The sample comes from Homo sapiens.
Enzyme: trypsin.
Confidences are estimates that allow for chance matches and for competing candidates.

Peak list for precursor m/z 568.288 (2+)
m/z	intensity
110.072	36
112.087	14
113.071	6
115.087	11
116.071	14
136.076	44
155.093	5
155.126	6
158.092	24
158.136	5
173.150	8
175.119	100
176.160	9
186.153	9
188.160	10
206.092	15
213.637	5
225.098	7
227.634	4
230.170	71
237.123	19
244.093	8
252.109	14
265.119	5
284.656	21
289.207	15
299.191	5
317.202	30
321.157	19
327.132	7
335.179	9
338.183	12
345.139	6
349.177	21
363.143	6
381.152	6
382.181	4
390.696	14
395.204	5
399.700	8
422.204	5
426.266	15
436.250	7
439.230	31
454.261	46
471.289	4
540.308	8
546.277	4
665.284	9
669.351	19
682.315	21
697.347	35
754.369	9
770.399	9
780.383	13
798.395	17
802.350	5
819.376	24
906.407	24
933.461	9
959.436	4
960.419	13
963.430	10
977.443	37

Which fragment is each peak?
110.072 immonium H, 112.087 immonium R-NH3, 136.076 immonium Y, 158.092 y1-NH3, 175.119 y1, 230.170 whole tag, 237.123 int(TY-CO), 244.093 int(NE), 252.109 int(HN), 265.119 int(TY), 289.207 a1, 317.202 b1, 321.157 y2-NH3, 327.132 int(NET-H2O), 338.183 y2, 345.139 int(NET), 349.177 b4^2+, 363.143 int(HNE-H2O), 381.152 int(HNE), 390.696 b5-H2O^2+, 399.700 b5^2+, 422.204 y3-NH3, 426.266 a2, 436.250 b2-H2O, 439.230 y3, 454.261 b2, 540.308 a3, 665.284 y5-NH3, 669.351 a4, 682.315 y5, 697.347 b4, 770.399 a5, 780.383 b5-H2O, 798.395 b5, 802.350 y6-NH3, 819.376 y6

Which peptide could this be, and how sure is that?
- [TMT6plex]-SHNETYR | 95%

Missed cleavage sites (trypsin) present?
Missed cleavages: none.

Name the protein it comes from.
Aurora kinase B (AURKB, Q96GD4), residues 277 to 283.

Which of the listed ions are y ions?
y1, y2, y3, y5 and y6.

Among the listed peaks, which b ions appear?
b1, b2, b4 and b5.